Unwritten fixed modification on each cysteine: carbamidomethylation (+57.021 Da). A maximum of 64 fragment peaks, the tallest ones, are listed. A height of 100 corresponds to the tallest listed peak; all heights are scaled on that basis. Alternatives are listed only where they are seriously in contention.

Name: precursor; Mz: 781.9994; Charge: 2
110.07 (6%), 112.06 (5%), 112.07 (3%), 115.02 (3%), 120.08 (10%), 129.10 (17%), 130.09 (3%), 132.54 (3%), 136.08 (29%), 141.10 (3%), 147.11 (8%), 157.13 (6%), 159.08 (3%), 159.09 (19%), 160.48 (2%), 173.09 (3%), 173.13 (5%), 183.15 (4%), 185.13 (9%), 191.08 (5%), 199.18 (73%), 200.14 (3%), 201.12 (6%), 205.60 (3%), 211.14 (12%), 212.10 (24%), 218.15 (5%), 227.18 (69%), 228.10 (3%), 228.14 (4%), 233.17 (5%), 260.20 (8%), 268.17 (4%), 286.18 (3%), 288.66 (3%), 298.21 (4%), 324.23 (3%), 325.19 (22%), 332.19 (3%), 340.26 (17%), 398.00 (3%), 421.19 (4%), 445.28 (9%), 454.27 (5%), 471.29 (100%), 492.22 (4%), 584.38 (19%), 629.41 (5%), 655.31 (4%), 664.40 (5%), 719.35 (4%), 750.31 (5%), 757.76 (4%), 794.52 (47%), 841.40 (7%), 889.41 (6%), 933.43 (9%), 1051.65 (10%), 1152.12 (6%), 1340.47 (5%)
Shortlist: {"LILATGSLPILPNIK": "99%"}
PTMs: none
Elemental formula: C74H131N17O19
Precursor error: +2.3 ppm
Explained intensity: 71%
Bond coverage: 8 of 14
Fragment ions: 471.29 is y4, 199.18 is a2, 227.18 is b2, 794.52 is y7, 212.10 is int PN, 325.19 is int LPN, 584.38 is y5, 340.26 is b3, 129.10 is y1-H2O, 211.14 is int LP, 1051.65 is y10, 185.13 is int LA, 147.11 is y1, 260.20 is y2, 201.12 is int SL, 157.13 is int LA-CO, 173.13 is int SL-CO, 454.27 is y4-NH3, 183.15 is int LP-CO, 228.14 is int NI, 298.21 is int ILA, 200.14 is int NI-CO, 324.23 is int LPI, 173.09 is int AT, 286.18 is int LAT, 130.09 is y1-NH3

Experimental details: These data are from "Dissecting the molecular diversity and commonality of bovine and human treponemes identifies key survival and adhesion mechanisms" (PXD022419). Recorded for this sample: organism: Treponema pedis; material: cell pellet. Digested with trypsin. Spectra were acquired on Q Exactive.